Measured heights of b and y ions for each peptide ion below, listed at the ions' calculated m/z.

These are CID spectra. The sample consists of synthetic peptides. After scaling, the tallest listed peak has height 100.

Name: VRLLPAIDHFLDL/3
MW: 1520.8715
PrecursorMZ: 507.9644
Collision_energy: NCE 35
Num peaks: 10
247.129 11 y_2
325.721 1 b_6^2+
382.263 3 b_7^2+
436.729 1 y_7^2+
482.345 1 b_4
581.840 2 b_10^2+
638.382 40 b_11^2+
650.435 2 b_6
695.896 100 b_12^2+
759.367 1 y_6

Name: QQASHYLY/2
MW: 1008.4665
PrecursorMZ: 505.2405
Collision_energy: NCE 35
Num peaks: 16
182.081 100 y_1
257.124 5 b_2
295.165 17 y_2
328.162 5 b_3
358.162 16 b_6^2+
377.182 3 y_6^2+
414.704 81 b_7^2+
415.194 28 b_4
441.211 3 y_7^2+
458.229 7 y_3
552.253 7 b_5
595.287 7 y_4
682.320 24 y_5
715.316 14 b_6
753.357 22 y_6
828.400 47 b_7

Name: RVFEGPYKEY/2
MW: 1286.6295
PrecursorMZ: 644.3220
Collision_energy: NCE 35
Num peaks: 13
311.124 2 y_2
403.245 5 b_3
439.219 9 y_3
489.264 4 b_8^2+
532.288 28 b_4
553.785 100 b_9^2+
589.309 13 b_5
686.362 4 b_6
699.335 2 y_5
756.356 13 y_6
849.425 72 b_7
885.399 1 y_7
977.520 37 b_8

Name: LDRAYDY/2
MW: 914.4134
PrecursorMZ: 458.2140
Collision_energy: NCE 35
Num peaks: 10
182.081 44 y_1
229.118 3 b_2
297.108 34 y_2
367.677 28 b_6^2+
385.219 9 b_3
531.209 2 y_4
619.320 53 b_5
687.310 9 y_5
734.347 100 b_6
802.337 6 y_6

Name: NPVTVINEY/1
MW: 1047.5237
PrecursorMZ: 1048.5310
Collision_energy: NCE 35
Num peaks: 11
311.124 2 y_2
412.219 6 b_4
425.167 2 y_3
511.287 21 b_5
538.251 3 y_4
624.372 50 b_6
637.319 5 y_5
738.367 33 y_6
837.435 3 y_7
867.457 100 b_8
934.488 14 y_8

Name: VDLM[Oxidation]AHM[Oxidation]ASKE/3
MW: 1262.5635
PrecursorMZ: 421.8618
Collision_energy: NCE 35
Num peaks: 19
148.060 2 y_1
215.103 16 b_2
276.155 1 y_2
291.134 1 y_5^2+
328.187 3 b_3
342.163 1 b_6^2+
359.663 3 y_6^2+
363.187 2 y_3
395.182 19 y_7^2+
415.680 4 b_7^2+
434.225 2 y_4
468.699 22 y_8^2+
475.222 2 b_4
494.715 3 b_9^2+
525.241 100 y_9^2+
546.259 1 b_5
558.762 7 b_10^2+
581.260 2 y_5
582.755 63 y_10^2+

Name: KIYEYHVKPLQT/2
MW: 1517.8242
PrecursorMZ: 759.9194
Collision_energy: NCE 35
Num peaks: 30
242.186 3 b_2
248.124 6 y_2
343.216 3 y_6^2+
361.208 2 y_3
405.250 5 b_3
411.745 5 y_7^2+
458.261 40 y_4
467.245 9 b_7^2+
493.277 2 y_8^2+
531.293 9 b_8^2+
534.292 6 b_4
557.798 3 y_9^2+
579.819 3 b_9^2+
586.356 45 y_5
636.361 10 b_10^2+
639.330 32 y_10^2+
685.424 27 y_6
695.872 31 y_11^2+
697.356 24 b_5
700.390 100 b_11^2+
822.483 31 y_7
834.414 26 b_6
933.483 87 b_7
985.547 29 y_8
1061.578 78 b_8
1114.589 10 y_9
1158.631 11 b_9
1271.715 23 b_10
1277.652 17 y_10
1390.737 4 y_11

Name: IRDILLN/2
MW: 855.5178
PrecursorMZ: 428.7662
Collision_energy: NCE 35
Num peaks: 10
133.061 23 y_1
246.145 19 y_2
270.192 2 b_2
359.229 5 y_3
362.739 7 b_6^2+
385.219 2 b_3
498.303 8 b_4
587.340 1 y_5
611.388 31 b_5
724.472 100 b_6

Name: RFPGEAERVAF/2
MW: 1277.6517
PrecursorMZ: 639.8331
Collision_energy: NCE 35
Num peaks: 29
237.123 6 y_2
294.150 3 b_5^2+
304.177 19 b_2
311.171 2 y_5^2+
329.669 3 b_6^2+
336.192 1 y_3
346.690 1 y_6^2+
394.190 5 b_7^2+
401.230 2 b_3
411.211 2 y_7^2+
439.722 4 y_8^2+
458.251 17 b_4
472.241 88 b_8^2+
488.248 16 y_9^2+
492.293 59 y_4
521.775 32 b_9^2+
557.294 100 b_10^2+
561.783 9 y_10^2+
587.294 56 b_5
621.336 61 y_5
658.331 12 b_6
692.373 59 y_6
787.373 41 b_7
821.415 3 y_7
878.437 9 y_8
943.474 2 b_8
975.489 81 y_9
1113.580 5 b_10
1122.558 35 y_10

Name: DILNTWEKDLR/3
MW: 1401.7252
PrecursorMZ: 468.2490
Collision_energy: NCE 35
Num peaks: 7
202.119 2 y_3^2+
229.118 10 b_2
288.203 4 y_2
342.202 1 b_3
456.245 3 b_4
531.325 7 y_4
587.814 100 y_9^2+

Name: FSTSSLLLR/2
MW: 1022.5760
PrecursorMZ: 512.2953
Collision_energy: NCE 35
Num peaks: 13
175.119 7 y_1
235.108 29 b_2
288.203 20 y_2
395.245 11 y_7^2+
401.287 27 y_3
423.187 4 b_4
601.403 29 y_5
623.304 7 b_6
688.435 36 y_6
736.388 7 b_7
789.483 100 y_7
849.472 7 b_8
876.515 13 y_8

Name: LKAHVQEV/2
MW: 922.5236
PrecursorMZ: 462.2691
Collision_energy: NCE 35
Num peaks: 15
242.186 12 b_2
247.129 6 y_2
313.223 3 b_3
339.208 8 b_6^2+
375.187 12 y_3
403.730 100 b_7^2+
405.727 10 y_7^2+
450.282 20 b_4
474.256 6 y_4
549.351 29 b_5
611.315 7 y_5
677.409 28 b_6
682.352 39 y_6
806.452 10 b_7
810.447 4 y_7

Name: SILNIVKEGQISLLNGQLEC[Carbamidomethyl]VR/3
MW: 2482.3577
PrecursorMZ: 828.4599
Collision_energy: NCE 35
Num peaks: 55
274.187 3 y_2
282.134 3 y_4^2+
314.207 5 b_3
338.676 6 y_5^2+
384.753 5 b_7^2+
402.705 5 y_6^2+
428.250 6 b_4
431.216 3 y_7^2+
434.218 32 y_3
449.274 3 b_8^2+
477.785 2 b_9^2+
488.237 6 y_8^2+
541.334 10 b_5
541.814 6 b_10^2+
544.779 6 y_9^2+
563.261 45 y_4
598.356 18 b_11^2+
601.322 11 y_10^2+
640.403 18 b_6
641.872 16 b_12^2+
644.838 10 y_11^2+
676.345 34 y_5
698.414 35 b_13^2+
701.380 18 y_12^2+
754.956 61 b_14^2+
765.409 15 y_13^2+
768.498 18 b_7
793.920 19 y_14^2+
804.403 27 y_6
811.977 58 b_15^2+
840.488 18 b_16^2+
858.441 6 y_15^2+
861.425 39 y_7
897.540 8 b_8
904.517 44 b_17^2+
922.488 15 y_16^2+
954.562 10 b_9
961.060 87 b_18^2+
972.023 11 y_17^2+
975.468 55 y_8
1025.581 100 b_19^2+
1028.565 11 y_18^2+
1082.620 18 b_10
1085.586 16 y_19^2+
1088.552 34 y_9
1105.596 16 b_20^2+
1142.128 10 y_20^2+
1155.130 63 b_21^2+
1195.704 18 b_11
1198.670 10 y_21^2+
1201.636 8 y_10
1282.737 6 b_12
1288.668 6 y_11
1395.821 8 b_13
1508.905 10 b_14

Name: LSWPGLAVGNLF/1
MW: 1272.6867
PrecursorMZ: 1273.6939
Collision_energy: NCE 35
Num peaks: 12
549.303 4 y_5
620.340 8 y_6
654.361 2 b_6
725.398 7 b_7
790.446 1 y_8
824.466 9 b_8
881.488 1 b_9
887.499 100 y_9
995.531 7 b_10
1073.578 51 y_10
1108.615 44 b_11
1160.610 2 y_11